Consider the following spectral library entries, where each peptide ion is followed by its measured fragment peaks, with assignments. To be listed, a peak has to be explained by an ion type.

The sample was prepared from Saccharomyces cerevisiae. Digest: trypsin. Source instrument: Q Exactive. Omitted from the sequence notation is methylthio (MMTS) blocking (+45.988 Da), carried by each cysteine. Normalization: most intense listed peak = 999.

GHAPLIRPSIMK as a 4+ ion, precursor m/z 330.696
104.053=775(Imm-M) 110.071=318(Imm-H)
129.102=863(y1-H2O+) 130.086=625(y1-NH3+)
147.112=999(y1+) 167.092=71(a2+)
195.087=800(b2+) 196.119=590(y3++)
248.114=312(b3-H2O+) 266.123=889(b3+)
278.153=356(y2+) 363.176=366(b4+)
366.212=94(y6++) 422.757=470(y7++)
454.276=331(int(IRPS)) 476.258=94(b5+)
575.316=105(y5+) 664.409=179(int(PLIRPS))
Match probability: 0.99

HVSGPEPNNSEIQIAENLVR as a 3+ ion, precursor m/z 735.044
157.133=68(int(IA-CO)) 175.119=444(y1+)
185.128=125(int(IA)) 209.139=119(a2+)
212.102=70(int(PN)) 237.133=332(b2+)
242.149=115(int(IQ)) 274.185=76(y2+)
326.144=105(int(PNN)) 387.269=68(y3+)
501.314=258(y4+) 565.747=64(b11-H2O++)
607.281=732(b6+) 630.349=357(y5+)
701.388=999(y6+) 814.478=694(y7+)
818.374=75(b8+) 925.503=122(y8-NH3+)
942.532=616(y8+) 1055.617=348(y9+)
1131.480=127(b11-NH3+) 1148.495=466(b11+)
1184.669=75(y10+) 1261.579=101(b12+)
1389.639=121(b13+)
Match probability: 0.99

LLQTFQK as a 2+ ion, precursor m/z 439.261
74.060=39(Imm-T) 84.045=98(Imm-Q-NH3)
84.081=187(Imm-K-NH3) 86.097=999(Imm-L/I)
101.071=106(Imm-Q) 120.081=109(Imm-F)
129.102=168(y1-H2O+) 130.086=80(y1-NH3+)
147.112=129(y1+) 199.180=255(a2+)
227.175=69(b2+) 242.149=19(int(LQ))
258.144=38(y2-NH3+) 275.170=35(y2+)
377.181=23(int(QTF)) 422.239=40(y3+)
523.286=62(y4+) 633.332=33(y5-H2O+)
634.323=70(y5-NH3+) 651.342=66(y5+)
764.422=49(y6+)
Match probability: 0.99